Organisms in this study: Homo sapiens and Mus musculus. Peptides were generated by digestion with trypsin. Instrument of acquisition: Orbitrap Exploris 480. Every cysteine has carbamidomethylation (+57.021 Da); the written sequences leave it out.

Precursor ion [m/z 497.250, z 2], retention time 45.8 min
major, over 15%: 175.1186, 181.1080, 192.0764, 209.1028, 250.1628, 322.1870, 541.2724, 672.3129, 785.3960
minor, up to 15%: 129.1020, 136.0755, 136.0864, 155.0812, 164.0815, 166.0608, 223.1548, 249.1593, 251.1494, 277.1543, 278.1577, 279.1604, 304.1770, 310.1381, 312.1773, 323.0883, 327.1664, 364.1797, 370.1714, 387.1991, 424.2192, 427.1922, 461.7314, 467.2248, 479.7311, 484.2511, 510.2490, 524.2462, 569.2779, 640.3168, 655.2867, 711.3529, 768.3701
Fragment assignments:
mz,ion
155.0812,GP internal
175.1186,y1
181.1080,a2
209.1028,b2
223.1548,HI-CO internal
251.1494,HI internal
304.1770,b3-H2O
310.1381,PPD internal
322.1870,b3
370.1714,y3-NH3
387.1991,y3
461.7314,y8²⁺
467.2248,y4-NH3
484.2511,y4
510.2490,b5
524.2462,y5-NH3
541.2724,y5
655.2867,y6-NH3
672.3129,y6
768.3701,y7-NH3
785.3960,y7
Sequence: AHIMGPPDR [0.99]
PTMs: none
Molecular formula: C42H68N14O12S
Intensity explained: 71%
Cleavages seen: 7 of 8
Observed mass: 992.485 Da
Order not fixed by the main ion series: P7-D8